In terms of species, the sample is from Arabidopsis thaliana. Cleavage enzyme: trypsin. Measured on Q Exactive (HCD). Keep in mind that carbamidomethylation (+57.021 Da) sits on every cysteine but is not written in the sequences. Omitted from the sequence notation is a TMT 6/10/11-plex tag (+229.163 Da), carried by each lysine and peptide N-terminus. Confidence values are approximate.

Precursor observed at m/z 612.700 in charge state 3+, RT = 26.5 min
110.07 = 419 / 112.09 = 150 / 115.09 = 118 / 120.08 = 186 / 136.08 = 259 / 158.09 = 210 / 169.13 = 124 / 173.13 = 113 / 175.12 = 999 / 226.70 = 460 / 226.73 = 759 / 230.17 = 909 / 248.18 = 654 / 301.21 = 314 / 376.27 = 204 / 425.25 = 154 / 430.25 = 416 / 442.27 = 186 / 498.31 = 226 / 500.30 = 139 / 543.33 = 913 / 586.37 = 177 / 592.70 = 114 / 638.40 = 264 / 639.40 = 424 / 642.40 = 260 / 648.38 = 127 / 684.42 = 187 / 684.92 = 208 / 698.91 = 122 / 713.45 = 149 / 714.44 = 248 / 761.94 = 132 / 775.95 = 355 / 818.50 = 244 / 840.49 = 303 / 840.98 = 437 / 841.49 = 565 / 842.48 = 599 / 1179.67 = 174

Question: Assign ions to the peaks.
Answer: 175.12 is y1, 543.33 is b3, 230.17 is tag ion, 842.48 is b6, 301.21 is b1, 638.40 is y6, 642.40 is b4, 158.09 is y1-17, 442.27 is y4, 425.25 is y4-17, 112.09 is imm R-17, 713.45 is b5, 648.38 is b10^2

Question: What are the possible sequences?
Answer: AIEVAETVRPVPGLR, 0.98

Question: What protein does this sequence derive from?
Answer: Large ribosomal subunit protein bL19cy (At5g47190, Q8RXX5), residues 126 to 140 (other genes whose proteins hold it: 2).